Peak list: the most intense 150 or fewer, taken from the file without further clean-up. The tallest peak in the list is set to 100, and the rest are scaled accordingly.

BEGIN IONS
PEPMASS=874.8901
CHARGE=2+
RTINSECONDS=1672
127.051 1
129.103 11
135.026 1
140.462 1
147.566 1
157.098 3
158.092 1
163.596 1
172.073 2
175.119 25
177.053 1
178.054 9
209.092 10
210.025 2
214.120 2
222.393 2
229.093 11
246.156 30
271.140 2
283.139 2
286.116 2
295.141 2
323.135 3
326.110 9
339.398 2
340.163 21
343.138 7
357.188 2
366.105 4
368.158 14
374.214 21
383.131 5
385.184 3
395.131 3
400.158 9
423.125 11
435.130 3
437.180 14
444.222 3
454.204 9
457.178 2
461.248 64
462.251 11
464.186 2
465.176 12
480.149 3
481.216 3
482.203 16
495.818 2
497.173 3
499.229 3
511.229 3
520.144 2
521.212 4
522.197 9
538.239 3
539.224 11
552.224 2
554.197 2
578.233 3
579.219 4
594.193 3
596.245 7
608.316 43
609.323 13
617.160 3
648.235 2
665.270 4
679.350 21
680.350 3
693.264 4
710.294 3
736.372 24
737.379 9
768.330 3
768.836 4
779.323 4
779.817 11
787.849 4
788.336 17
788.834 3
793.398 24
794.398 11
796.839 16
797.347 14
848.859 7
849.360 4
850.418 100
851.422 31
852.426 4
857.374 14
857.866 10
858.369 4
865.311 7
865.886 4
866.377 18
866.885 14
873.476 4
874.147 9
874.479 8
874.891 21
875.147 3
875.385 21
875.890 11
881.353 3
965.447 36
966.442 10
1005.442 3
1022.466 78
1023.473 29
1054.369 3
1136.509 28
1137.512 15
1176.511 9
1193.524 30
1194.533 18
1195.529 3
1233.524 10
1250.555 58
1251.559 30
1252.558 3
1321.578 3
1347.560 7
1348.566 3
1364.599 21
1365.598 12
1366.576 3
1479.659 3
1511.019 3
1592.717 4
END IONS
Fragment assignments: {"175.12": "y1", "246.16": "y2", "374.21": "y3", "461.25": "y4", "608.32": "y5", "679.35": "y6", "736.37": "y7", "793.40": "y8", "850.42": "y9", "965.45": "y10", "1022.47": "y11", "1136.51": "y12", "1193.52": "y13", "1250.56": "y14", "1364.60": "y15", "768.33": "y17 2+", "796.84": "y18 2+", "157.10": "b2", "214.12": "b3", "271.14": "b4", "385.18": "b5", "499.23": "b6", "158.09": "y1-NH3", "357.19": "y3-NH3", "444.22": "y4-NH3", "1005.44": "y11-NH3", "1176.51": "y13-NH3", "1233.52": "y14-NH3", "1347.56": "y15-NH3", "788.34": "y18-NH3 2+", "368.16": "b5-NH3", "481.22": "b6-H2O", "482.20": "b6-NH3", "538.24": "b7-H2O", "539.22": "b7-NH3", "596.25": "b8-NH3", "710.29": "b9-NH3", "881.35": "b11-H2O", "129.10": "a2", "865.89": "parent-H2O 2+", "866.38": "parent-NH3 2+", "874.89": "parent 2+", "172.07": "GN internal", "229.09": "NN internal", "286.12": "GNN internal", "343.14": "GGNN internal", "462.25": "y4 isotope", "609.32": "y5 isotope", "680.35": "y6 isotope", "737.38": "y7 isotope", "768.84": "y17 2+ isotope", "788.83": "y18-NH3 2+ isotope", "794.40": "y8 isotope", "797.35": "y18 2+ isotope", "851.42": "y9 isotope", "852.43": "y9 2nd isotope", "866.89": "parent-NH3 2+ isotope", "875.39": "parent 2+ isotope", "875.89": "parent 2+ 2nd isotope", "966.44": "y10 isotope", "1023.47": "y11 isotope", "1137.51": "y12 isotope", "1194.53": "y13 isotope", "1195.53": "y13 2nd isotope", "1251.56": "y14 isotope", "1252.56": "y14 2nd isotope", "1348.57": "y15-NH3 isotope", "1365.60": "y15 isotope"}
Leading candidate: GVGGNNGGNGN[Deamidated]GGGAFSQAR
P(correct): 99%
Modifications: deamidation on N11; Molecular formula: C68H105N27O28; Matched intensity: 78%; Source protein: Transcription factor Sp1 (SP1, P08047); Protein positions: 20-39; Measured neutral mass: 1747.766 Da

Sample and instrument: Sample source (organism): Homo sapiens. Enzyme used for proteolysis: trypsin. Fragmentation technique: HCD.